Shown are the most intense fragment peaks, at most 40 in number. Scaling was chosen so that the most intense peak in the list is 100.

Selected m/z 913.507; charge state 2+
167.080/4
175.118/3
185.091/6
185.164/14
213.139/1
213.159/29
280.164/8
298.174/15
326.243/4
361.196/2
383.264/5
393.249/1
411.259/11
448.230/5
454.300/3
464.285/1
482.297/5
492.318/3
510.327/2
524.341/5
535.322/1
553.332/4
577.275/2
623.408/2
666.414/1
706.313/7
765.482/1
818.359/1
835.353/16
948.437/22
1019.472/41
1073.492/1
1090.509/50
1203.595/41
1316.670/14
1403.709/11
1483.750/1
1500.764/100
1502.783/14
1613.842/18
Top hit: LVLPSLLAALEEESWR
Confidence in the match: confident
Modified residues: none
Monoisotopic mass: 1824.9985 Da
Share of listed intensity explained: 92%
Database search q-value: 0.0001
Assignments:
167.080/4 internal-PS-H2O
175.118/3 y1
185.091/6 internal-PS
185.164/14 a2
213.139/1 ?
213.159/29 b2
280.164/8 internal-LPS-H2O
298.174/15 internal-LPS
326.243/4 b3
361.196/2 y2
383.264/5 ?
393.249/1 ?
411.259/11 internal-LPSL
448.230/5 y3
454.300/3 ?
464.285/1 ?
482.297/5 internal-PSLLA
492.318/3 b5-H2O
510.327/2 b5
524.341/5 ?
535.322/1 ?
553.332/4 internal-PSLLAA
577.275/2 y4
623.408/2 b6
666.414/1 ?
706.313/7 y5
765.482/1 ?
818.359/1 ?
835.353/16 y6
948.437/22 y7
1019.472/41 y8
1073.492/1 y9-NH3
1090.509/50 y9
1203.595/41 y10
1316.670/14 y11
1403.709/11 y12
1483.750/1 ?
1500.764/100 y13
1502.783/14 ?
1613.842/18 y14

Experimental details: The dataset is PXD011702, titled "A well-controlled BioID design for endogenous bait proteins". The sample under study is from Homo sapiens. Protein cleavage by trypsin. The measurements were made on Q Exactive. Processing: isotope clusters collapsed and converted to charge 1; other peaks left as measured.